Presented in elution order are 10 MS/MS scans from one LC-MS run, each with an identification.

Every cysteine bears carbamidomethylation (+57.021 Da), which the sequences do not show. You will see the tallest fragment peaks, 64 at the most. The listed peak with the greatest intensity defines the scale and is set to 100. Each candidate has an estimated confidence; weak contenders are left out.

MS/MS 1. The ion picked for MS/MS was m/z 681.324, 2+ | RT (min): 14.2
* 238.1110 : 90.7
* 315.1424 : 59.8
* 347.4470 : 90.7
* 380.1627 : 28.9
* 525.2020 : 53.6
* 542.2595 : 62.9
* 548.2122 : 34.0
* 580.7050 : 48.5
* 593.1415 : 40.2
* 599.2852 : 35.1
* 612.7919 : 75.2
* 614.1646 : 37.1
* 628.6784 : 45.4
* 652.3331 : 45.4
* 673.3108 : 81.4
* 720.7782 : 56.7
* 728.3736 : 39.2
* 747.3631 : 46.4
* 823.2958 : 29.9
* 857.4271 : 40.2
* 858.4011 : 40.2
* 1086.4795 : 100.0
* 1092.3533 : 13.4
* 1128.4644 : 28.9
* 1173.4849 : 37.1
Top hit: FKNDELNNPDR
Estimated probability: 0.90
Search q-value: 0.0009; Organism: Caulobacter vibrioides
Labelled peaks:
599.2852,y10-NH3 2+
728.3736,y6
747.3631,b6
857.4271,y7
1086.4795,y9

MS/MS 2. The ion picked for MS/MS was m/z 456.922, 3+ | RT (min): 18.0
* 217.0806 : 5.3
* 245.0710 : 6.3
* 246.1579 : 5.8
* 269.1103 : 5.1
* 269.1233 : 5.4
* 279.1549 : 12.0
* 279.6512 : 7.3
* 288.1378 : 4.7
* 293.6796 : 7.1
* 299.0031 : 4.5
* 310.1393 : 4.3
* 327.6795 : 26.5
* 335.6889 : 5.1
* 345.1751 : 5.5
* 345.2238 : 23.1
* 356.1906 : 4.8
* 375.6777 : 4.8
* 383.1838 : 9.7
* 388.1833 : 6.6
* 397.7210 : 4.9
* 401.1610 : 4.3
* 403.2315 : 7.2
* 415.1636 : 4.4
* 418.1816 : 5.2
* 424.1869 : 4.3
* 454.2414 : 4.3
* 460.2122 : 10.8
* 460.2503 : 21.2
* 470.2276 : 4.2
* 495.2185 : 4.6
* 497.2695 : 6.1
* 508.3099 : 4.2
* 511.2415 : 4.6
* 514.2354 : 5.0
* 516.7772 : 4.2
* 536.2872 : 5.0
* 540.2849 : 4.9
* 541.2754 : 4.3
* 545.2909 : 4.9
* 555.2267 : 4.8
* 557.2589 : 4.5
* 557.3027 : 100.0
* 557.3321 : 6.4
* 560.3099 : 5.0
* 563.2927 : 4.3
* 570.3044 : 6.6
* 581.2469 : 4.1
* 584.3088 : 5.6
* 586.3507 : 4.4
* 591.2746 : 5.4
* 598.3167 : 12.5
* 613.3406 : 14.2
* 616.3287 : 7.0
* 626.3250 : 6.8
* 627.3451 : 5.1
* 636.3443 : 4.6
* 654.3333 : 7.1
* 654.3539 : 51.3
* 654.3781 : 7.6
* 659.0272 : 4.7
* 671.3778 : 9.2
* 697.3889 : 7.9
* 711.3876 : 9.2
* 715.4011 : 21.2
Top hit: VLKSDATPPDVAR
Estimated probability: 0.90
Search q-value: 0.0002; Organism: Caulobacter vibrioides
Labelled peaks:
246.1579,y2
279.1549,y5 2+
310.1393,internal PPD
327.6795,y6 2+
345.2238,y3
397.7210,b8-H2O 2+
460.2503,y4
557.3027,y5
636.3443,y6-H2O
654.3539,y6
697.3889,b7-H2O
715.4011,b7

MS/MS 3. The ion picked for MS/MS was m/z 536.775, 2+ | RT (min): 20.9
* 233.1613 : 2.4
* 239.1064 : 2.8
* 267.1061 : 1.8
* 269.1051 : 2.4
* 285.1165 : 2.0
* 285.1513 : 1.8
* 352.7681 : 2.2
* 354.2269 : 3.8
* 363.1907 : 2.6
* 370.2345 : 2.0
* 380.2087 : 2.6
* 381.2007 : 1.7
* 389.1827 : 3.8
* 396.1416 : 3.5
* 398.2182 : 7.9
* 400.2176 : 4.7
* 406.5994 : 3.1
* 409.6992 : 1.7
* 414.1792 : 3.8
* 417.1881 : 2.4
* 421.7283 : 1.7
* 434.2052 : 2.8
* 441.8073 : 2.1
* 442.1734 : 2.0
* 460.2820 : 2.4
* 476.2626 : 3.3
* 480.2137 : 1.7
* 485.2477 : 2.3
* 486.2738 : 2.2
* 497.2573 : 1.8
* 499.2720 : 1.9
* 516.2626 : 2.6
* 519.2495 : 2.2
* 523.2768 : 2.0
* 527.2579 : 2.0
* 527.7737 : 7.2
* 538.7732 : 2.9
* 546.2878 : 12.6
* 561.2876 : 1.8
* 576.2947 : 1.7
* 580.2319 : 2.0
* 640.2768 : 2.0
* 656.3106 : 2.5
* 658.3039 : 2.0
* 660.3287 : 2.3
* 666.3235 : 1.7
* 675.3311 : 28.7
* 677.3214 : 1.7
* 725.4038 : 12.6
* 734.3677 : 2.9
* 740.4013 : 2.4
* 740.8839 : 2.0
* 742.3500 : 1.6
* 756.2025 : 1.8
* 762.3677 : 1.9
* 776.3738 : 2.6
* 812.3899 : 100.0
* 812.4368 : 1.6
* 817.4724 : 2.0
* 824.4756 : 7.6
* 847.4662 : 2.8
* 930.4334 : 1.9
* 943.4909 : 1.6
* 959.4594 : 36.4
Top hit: LFHEELER
Estimated probability: 0.99
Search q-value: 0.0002; Organism: Caulobacter vibrioides
Labelled peaks:
380.2087,b3-H2O
398.2182,b3
400.2176,y3-NH3
414.1792,internal FHE
527.2579,b4
527.7737,precursor-H2O 2+
546.2878,y4
656.3106,b5
658.3039,y5-NH3
675.3311,y5
812.3899,y6
959.4594,y7

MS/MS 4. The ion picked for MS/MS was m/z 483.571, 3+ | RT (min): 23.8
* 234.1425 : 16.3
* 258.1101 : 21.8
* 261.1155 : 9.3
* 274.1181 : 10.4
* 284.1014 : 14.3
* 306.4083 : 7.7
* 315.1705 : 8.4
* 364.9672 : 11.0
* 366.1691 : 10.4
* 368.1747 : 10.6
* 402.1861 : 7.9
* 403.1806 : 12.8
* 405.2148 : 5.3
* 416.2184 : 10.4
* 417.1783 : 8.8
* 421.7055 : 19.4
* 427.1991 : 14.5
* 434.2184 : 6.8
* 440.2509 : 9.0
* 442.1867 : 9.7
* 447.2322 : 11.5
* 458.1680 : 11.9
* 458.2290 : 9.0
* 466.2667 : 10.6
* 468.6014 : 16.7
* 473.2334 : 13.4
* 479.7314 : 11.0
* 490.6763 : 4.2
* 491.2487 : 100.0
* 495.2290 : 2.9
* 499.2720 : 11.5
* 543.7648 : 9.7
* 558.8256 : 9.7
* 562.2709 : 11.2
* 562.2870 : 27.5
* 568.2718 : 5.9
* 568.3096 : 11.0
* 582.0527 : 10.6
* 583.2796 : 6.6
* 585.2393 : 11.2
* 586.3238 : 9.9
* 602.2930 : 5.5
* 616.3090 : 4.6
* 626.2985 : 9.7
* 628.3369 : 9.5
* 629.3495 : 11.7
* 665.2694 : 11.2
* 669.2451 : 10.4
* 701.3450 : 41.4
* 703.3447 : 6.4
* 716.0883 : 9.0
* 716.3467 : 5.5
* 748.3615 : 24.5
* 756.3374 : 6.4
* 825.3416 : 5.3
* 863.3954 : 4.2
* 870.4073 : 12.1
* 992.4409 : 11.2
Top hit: DKTIAGDWAGEASK
Estimated probability: 0.90
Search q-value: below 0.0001; Organism: Caulobacter vibrioides
Labelled peaks:
234.1425,y2
258.1101,internal AGE
366.1691,y7-NH3 2+
416.2184,y4-H2O
434.2184,y4
440.2509,b4-H2O
473.2334,y5-H2O
479.7314,b9 2+
491.2487,y5
543.7648,y11-H2O 2+
562.2870,y6
568.3096,b6-H2O
586.3238,b6
701.3450,b7
748.3615,y7
863.3954,y8
870.4073,b8-NH3

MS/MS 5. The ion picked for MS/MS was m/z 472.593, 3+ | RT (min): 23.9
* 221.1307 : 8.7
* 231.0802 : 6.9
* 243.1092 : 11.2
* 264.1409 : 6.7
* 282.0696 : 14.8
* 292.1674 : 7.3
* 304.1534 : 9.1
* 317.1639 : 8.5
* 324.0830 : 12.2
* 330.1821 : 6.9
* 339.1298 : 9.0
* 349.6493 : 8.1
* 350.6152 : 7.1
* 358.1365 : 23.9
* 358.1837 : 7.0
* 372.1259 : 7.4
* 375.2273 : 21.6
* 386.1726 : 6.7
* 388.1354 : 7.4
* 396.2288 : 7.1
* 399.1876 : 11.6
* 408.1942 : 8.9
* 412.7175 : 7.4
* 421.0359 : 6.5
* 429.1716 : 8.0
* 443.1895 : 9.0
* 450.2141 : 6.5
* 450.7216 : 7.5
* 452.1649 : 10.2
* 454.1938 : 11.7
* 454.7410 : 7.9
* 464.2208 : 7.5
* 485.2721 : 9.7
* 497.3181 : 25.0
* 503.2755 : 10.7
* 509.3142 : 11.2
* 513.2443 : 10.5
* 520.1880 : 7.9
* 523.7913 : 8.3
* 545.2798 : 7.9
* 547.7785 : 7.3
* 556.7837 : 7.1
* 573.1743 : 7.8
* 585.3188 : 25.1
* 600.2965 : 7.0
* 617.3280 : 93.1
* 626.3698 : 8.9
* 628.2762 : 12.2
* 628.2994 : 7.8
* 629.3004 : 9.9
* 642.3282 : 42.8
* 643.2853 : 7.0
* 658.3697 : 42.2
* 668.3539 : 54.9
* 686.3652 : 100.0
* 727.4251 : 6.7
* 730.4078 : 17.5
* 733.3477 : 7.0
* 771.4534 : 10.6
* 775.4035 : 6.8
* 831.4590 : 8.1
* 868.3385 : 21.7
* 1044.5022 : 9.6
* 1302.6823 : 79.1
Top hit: LSRPMTINQDLK
Estimated probability: 0.99
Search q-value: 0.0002; Organism: Caulobacter vibrioides
Labelled peaks:
243.1092,internal NQ
358.1365,internal NQD
375.2273,y3
485.2721,y4-H2O
503.2755,y4
585.3188,b5
600.2965,y5-NH3
617.3280,y5
658.3697,a6
668.3539,b6-H2O
686.3652,b6
730.4078,y6
831.4590,y7
1302.6823,y11

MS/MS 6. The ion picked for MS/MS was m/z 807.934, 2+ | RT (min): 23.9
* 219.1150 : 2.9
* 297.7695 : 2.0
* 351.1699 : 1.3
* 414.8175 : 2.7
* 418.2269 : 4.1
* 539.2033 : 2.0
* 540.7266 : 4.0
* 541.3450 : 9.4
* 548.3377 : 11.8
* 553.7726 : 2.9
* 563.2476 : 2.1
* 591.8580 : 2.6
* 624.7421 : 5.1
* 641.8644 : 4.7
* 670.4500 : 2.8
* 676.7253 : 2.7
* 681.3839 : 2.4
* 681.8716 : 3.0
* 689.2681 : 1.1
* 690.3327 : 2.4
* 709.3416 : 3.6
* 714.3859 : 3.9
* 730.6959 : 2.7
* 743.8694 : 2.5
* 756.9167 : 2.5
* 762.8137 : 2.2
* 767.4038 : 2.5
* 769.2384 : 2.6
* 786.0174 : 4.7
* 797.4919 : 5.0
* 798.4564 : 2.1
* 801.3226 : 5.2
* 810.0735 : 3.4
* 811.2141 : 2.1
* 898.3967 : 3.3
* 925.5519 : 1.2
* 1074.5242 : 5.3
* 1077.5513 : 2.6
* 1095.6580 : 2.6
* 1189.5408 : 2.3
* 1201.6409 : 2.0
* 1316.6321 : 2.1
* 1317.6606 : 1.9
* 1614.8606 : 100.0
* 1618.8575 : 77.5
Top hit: AEGFDAVQQKPVVAR
Estimated probability: 0.90
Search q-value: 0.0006; Organism: Caulobacter vibrioides
Labelled peaks:
541.3450,y5
548.3377,y10 2+
797.4919,y7
925.5519,y8
1074.5242,b10
1095.6580,y10
1614.8606,precursor

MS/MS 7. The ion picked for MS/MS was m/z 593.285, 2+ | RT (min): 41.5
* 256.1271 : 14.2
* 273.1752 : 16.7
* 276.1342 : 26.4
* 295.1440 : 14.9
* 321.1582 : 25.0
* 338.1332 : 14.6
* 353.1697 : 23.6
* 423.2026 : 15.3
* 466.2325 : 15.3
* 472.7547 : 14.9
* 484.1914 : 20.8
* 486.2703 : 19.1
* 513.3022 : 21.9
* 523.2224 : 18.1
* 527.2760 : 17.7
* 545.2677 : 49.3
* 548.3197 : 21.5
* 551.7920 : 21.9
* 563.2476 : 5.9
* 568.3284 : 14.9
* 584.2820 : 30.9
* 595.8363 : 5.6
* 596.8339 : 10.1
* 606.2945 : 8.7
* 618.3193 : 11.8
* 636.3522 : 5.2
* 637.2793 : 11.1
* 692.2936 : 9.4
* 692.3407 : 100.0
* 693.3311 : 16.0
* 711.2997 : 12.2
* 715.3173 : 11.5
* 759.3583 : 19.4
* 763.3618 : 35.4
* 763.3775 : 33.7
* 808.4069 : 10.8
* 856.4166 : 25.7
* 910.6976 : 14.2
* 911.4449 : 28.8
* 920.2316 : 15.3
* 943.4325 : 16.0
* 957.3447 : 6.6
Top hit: AGFFAFDSAPR
Estimated probability: 0.90
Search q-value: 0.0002; Organism: Caulobacter vibrioides
Labelled peaks:
256.1271,internal SAP
276.1342,b3
423.2026,b4
545.2677,y5
584.2820,precursor-H2O 2+
692.3407,y6
763.3775,y7

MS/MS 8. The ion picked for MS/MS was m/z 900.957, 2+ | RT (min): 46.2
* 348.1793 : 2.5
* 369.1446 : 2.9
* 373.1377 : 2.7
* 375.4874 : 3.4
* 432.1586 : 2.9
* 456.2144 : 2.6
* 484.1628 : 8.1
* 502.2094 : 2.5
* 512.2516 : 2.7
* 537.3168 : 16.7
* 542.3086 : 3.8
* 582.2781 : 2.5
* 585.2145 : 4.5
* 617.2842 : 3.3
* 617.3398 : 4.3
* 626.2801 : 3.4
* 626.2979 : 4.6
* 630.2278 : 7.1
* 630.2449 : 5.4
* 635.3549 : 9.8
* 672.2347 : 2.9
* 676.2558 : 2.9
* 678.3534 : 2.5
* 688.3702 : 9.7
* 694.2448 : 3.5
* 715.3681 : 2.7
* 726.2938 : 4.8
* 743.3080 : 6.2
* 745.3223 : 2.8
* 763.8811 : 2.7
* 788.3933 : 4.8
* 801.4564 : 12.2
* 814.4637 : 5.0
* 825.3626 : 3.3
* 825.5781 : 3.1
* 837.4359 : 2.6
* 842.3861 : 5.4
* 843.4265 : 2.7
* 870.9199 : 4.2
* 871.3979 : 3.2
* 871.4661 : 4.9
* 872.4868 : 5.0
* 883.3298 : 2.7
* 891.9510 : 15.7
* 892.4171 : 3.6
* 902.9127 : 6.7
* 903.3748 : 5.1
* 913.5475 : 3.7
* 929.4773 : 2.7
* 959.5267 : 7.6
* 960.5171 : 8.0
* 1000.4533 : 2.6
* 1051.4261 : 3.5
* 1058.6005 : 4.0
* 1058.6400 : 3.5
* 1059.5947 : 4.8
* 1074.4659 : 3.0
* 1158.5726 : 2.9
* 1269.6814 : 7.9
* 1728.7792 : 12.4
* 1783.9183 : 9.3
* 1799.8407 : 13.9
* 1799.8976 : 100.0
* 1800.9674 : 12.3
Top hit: QEQDEIVSALANSLQR
Estimated probability: 0.90
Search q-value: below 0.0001; Organism: Caulobacter vibrioides
Labelled peaks:
369.1446,b3-NH3
373.1377,internal EQD
484.1628,b4-NH3
617.3398,y5
630.2449,b5
688.3702,y6
726.2938,b6-NH3
743.3080,b6
763.8811,y14-NH3 2+
801.4564,y7
825.3626,b7-NH3
842.3861,b7
872.4868,y8
891.9510,precursor-H2O 2+
959.5267,y9
1000.4533,b9
1058.6005,y10
1059.5947,y10 isotope

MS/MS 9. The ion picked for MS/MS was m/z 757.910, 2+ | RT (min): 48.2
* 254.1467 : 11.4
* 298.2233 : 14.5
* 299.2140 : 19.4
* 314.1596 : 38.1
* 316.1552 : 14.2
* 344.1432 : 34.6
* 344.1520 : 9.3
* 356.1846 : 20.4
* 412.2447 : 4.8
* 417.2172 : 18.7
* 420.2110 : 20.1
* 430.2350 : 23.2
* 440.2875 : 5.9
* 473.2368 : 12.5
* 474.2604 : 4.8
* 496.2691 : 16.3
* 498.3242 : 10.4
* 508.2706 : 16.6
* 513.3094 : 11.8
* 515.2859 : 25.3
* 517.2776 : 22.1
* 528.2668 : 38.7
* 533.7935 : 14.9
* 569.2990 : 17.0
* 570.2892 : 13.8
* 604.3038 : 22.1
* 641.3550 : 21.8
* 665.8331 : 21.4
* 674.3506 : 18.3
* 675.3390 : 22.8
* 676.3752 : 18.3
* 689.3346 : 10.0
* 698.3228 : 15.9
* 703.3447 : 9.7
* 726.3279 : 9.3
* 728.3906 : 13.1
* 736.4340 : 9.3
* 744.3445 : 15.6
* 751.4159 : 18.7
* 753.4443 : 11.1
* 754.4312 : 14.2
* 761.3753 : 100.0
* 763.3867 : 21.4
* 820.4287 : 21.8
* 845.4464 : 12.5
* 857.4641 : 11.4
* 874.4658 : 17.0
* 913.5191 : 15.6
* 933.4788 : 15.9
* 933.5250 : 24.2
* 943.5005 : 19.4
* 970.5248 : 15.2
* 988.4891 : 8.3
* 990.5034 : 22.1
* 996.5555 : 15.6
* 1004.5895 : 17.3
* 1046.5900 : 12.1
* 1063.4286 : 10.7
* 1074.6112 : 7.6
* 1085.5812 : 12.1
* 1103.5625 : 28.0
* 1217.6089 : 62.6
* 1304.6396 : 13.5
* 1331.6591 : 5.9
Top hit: ALIDLDLSAEDIAR
Estimated probability: 0.90
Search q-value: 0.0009; Organism: Caulobacter vibrioides
Labelled peaks:
344.1432,internal DLD
474.2604,y4
641.3550,b6
665.8331,y12 2+
674.3506,y6
736.4340,b7-H2O
744.3445,y7-NH3
754.4312,b7
761.3753,y7
874.4658,y8
1217.6089,y11

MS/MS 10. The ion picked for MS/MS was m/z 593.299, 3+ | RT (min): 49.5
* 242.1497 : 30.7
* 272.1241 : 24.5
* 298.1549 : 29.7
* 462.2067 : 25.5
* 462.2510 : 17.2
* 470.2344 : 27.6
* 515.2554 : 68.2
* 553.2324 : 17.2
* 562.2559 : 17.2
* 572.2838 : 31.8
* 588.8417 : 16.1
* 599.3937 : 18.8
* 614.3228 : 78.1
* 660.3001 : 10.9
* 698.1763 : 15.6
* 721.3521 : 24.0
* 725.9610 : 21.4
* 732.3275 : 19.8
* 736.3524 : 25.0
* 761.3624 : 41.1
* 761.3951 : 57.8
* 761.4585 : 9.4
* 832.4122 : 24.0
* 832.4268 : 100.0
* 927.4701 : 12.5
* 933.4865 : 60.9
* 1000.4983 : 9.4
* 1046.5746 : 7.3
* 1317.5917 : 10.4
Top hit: GAIDFNNLTAFVNEPR
Estimated probability: 0.90
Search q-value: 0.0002; Organism: Caulobacter vibrioides
Labelled peaks:
242.1497,b3
515.2554,y4
572.2838,y10-NH3 2+
614.3228,y5
732.3275,b7
761.3951,y6
832.4268,y7
933.4865,y8
1046.5746,y9

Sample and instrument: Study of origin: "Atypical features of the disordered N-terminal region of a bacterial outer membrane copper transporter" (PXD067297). Sample: Caulobacter vibrioides NA1000. Conditions of this sample: strain: NA1000; medium: PYE. The enzyme used for digestion was trypsin. The data come from timsTOF Pro.